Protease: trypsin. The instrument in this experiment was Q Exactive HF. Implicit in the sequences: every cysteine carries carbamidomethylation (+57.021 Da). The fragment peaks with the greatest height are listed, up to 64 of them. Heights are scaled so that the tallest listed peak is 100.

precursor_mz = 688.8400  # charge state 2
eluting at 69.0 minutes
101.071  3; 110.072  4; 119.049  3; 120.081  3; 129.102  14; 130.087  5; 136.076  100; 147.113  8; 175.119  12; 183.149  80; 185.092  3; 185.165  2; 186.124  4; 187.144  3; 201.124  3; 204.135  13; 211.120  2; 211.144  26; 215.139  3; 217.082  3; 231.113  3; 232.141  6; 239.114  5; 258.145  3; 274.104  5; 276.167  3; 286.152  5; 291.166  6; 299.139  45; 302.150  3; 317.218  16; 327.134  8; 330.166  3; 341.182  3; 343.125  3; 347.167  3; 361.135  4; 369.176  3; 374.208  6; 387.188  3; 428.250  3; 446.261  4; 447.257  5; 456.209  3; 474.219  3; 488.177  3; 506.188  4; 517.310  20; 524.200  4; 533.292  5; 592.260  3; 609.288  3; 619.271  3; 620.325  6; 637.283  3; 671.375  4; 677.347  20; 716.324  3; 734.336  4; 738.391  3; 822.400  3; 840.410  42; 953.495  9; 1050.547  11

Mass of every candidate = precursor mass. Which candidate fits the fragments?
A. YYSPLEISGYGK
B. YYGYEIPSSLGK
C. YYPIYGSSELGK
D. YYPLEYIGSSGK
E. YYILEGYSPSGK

C
Ion matches (b and y): 4 for A, 5 for B, 11 for C, 7 for D and 5 for E.

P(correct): 99%
Peaks accounted for: 129.10: y(1)-H2O, 130.09: y(1)-NH3, 136.08: imm(Y), 147.11: y(1), 183.15: PI-CO internal, 186.12: y(2)-H2O, 204.14: y(2), 211.14: PI internal, 217.08: SE internal, 299.14: a(2), 302.15: y(6)-NH3^2, 317.22: y(3), 327.13: b(2), 330.17: SEL internal, 361.14: GSSE internal, 374.21: YPI internal, 387.19: SELG internal, 428.25: y(4)-H2O, 446.26: y(4), 533.29: y(5), 620.33: y(6), 677.35: y(7), 822.40: y(8)-H2O, 840.41: y(8), 953.50: y(9), 1050.55: y(10)